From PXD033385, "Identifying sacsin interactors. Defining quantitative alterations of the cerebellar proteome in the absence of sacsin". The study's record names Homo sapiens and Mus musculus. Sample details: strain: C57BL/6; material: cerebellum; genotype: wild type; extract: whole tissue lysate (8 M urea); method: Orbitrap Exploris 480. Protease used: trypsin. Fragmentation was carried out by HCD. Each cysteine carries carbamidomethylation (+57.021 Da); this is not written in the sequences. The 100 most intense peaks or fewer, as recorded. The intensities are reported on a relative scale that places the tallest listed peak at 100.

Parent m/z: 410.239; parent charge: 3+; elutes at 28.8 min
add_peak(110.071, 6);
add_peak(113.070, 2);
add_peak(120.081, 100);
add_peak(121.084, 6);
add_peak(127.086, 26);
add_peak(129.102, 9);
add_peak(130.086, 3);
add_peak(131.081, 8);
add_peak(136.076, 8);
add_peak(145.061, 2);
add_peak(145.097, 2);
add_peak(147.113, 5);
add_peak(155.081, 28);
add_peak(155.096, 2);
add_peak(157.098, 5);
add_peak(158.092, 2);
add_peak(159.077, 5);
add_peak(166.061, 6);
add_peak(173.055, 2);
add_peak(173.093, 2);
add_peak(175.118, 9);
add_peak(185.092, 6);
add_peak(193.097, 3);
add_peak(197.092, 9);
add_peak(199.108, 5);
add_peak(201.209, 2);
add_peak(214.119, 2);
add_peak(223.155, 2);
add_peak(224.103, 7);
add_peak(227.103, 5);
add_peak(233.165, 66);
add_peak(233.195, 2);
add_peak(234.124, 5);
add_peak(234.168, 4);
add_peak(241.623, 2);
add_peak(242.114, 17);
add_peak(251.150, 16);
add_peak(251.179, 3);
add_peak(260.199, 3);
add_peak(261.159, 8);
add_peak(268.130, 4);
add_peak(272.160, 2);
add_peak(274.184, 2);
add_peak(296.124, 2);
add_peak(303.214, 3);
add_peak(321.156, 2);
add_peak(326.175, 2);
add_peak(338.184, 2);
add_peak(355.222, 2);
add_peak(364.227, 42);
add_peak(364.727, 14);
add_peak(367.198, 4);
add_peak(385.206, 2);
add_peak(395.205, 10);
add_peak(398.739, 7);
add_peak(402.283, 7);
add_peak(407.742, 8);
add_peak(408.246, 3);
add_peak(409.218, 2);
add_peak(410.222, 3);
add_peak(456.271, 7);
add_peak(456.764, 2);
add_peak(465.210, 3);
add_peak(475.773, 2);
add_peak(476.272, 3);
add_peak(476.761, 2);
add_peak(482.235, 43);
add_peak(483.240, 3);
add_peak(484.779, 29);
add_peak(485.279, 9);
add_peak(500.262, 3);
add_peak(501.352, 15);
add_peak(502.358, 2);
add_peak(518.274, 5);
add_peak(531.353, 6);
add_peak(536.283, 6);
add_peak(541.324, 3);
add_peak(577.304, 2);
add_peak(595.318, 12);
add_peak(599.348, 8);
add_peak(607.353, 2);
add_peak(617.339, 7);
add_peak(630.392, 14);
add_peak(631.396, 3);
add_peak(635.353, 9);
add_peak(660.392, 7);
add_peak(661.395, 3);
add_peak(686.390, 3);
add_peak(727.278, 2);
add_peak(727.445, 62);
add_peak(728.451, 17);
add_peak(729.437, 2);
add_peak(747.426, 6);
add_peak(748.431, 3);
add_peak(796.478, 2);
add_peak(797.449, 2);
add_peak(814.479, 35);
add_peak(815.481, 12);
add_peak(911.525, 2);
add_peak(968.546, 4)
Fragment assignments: Imm-F at 120.081 | Imm-F 13C at 121.084 | int(GP-CO) at 127.086 | y1-H2O at 129.102 | y1-NH3 at 130.086 | y1 at 147.113 | int(GP) at 155.081 | int(PS-CO) at 157.098 | int(PS) at 185.092 | int(PE-CO) at 199.108 | int(GPS-H2O) at 224.103 | int(PE) at 227.103 | a2 at 233.165 | a2 13C at 234.168 | int(GPS) at 242.114 | y4²⁺ at 251.179 | b2 at 261.159 | y2 at 303.214 | y6-H2O²⁺ at 355.222 | y6²⁺ at 364.227 | y6²⁺ 13C at 364.727 | y7-H2O²⁺ at 398.739 | y3 at 402.283 | y7²⁺ at 407.742 | y7²⁺ 13C at 408.246 | y8²⁺ at 456.271 | y9-H2O²⁺ at 475.773 | y9-NH3²⁺ at 476.272 | y9²⁺ at 484.779 | y9²⁺ 13C at 485.279 | y4 at 501.352 | y4 13C at 502.358 | y10²⁺ at 541.324 | y5 at 630.392 | y5 13C at 631.396 | y6 at 727.445 | y6 13C at 728.451 | y7-H2O at 796.478 | y7-NH3 at 797.449 | y7 at 814.479 | y7 13C at 815.481 | y8 at 911.525 | y9 at 968.546
Interpretation: FIGPSPEVVRK
Match confidence: secure, 99%
Molecular formula: C57H93N15O15; Matched intensity: 69%; Bond coverage: 10 of 10; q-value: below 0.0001; Measured neutral mass: 1227.695 Da
Probably mixed in: IHPTSVISGYR (3+), giving y1 at 175.118 | b2 at 251.150 | y2 at 338.184 | y3 at 395.205 | y4 at 482.235 | b5 at 536.283 | y5 at 595.318 | b6 at 635.353 | b7 at 748.431